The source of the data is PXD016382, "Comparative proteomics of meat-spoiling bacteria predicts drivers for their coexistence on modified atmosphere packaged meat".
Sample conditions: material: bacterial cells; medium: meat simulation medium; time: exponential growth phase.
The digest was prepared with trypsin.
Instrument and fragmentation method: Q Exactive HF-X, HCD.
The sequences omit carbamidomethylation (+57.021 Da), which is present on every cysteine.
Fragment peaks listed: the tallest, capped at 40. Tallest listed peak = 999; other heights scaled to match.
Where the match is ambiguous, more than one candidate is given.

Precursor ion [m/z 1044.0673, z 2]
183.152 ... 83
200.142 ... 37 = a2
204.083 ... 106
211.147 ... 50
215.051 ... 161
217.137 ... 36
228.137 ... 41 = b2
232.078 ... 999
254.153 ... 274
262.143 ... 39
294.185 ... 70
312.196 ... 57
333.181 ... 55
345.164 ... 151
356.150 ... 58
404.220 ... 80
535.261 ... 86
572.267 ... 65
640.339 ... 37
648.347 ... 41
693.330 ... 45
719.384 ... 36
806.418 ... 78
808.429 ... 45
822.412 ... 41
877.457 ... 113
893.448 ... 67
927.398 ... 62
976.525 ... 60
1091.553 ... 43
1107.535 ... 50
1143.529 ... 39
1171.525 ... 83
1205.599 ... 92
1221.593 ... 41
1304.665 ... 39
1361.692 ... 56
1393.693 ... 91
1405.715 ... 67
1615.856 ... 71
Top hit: NIATGMLEIEANEITILNK (0.60)